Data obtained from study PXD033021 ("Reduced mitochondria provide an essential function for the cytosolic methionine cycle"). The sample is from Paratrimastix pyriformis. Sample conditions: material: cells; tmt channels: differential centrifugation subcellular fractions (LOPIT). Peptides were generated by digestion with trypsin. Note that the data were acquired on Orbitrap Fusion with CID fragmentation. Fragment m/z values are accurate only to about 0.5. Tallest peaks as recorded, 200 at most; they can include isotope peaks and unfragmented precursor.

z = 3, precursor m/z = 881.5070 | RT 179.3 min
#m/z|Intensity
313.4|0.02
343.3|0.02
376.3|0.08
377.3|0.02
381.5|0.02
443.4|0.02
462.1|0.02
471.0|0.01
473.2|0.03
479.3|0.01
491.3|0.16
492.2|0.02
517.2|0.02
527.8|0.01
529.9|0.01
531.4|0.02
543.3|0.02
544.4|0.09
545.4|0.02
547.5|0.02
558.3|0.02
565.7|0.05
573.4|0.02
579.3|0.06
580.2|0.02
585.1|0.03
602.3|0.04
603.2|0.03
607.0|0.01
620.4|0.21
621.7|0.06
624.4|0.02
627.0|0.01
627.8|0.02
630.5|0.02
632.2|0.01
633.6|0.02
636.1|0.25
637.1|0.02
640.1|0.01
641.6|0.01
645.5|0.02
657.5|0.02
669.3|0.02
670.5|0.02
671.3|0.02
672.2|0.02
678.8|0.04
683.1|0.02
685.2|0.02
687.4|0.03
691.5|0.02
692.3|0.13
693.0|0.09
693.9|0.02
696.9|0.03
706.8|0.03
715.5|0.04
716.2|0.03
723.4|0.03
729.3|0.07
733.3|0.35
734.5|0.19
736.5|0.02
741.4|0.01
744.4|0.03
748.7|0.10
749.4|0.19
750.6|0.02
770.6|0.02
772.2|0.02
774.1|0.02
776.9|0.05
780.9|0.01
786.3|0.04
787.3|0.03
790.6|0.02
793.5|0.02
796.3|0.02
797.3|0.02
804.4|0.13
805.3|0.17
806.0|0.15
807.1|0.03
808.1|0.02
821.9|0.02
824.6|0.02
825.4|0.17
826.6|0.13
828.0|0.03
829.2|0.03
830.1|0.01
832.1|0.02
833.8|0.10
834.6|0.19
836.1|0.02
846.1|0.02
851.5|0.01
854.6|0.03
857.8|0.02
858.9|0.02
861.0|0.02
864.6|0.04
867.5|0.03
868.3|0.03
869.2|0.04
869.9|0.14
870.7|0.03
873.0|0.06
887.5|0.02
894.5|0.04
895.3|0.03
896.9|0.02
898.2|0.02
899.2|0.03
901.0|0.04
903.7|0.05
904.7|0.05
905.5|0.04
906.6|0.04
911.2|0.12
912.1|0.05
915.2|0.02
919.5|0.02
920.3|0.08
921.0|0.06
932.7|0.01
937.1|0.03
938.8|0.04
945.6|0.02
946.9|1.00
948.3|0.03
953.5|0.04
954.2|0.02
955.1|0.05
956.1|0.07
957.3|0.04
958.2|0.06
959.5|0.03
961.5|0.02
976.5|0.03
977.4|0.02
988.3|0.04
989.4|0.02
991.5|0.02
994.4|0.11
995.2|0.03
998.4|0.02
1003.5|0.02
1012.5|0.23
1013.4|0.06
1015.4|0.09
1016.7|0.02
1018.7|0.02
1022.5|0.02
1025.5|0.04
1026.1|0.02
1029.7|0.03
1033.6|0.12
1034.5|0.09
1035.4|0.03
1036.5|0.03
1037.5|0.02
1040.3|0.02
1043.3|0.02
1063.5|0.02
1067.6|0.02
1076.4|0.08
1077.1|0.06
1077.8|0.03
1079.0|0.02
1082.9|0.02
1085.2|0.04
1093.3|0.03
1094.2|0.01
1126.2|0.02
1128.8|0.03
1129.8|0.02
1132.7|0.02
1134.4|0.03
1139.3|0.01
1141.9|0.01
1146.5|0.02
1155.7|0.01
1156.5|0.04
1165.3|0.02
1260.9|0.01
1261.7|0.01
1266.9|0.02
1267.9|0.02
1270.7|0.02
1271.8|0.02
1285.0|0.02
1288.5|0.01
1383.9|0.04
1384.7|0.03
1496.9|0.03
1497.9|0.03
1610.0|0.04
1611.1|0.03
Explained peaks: 376.3 -> y1, 377.3 -> y1 13C, 491.3 -> y2, 492.2 -> y2 13C, 544.4 -> b3, 545.4 -> b3 13C, 602.3 -> y3-H2O, 620.4 -> y3, 636.1 -> b9++, 692.3 -> b10++, 733.3 -> y4, 734.5 -> y4 13C, 749.4 -> b11++, 804.4 -> y5, 805.3 -> b12++, 825.4 -> b13-H2O++ or b13-NH3++, 833.8 -> b13++, 869.9 -> b14++, 911.2 -> b15-H2O++, 946.9 -> b16-H2O++, 959.5 -> y7-NH3, 1012.5 -> b17++, 1033.6 -> y8, 1034.5 -> y8 13C, 1076.4 -> b18++, 1496.9 -> b11, 1497.9 -> b11 13C, 1610.0 -> b12, 1611.1 -> b12 13C
Suggested sequence: [TMT6plex]-LSNEIEQNLLLLGATAIEDK[TMT6plex]
Confidence in the match: 0.99
Not ruled out: none
Error: +1.8 ppm; Bonds covered: 12 of 19; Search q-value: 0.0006; Protein: Phospholipid-transporting ATPase (PAPYR_5284, A0ABQ8UPZ3); Location: 734-753; Residues the ladder does not order: L1-N3, E4-L9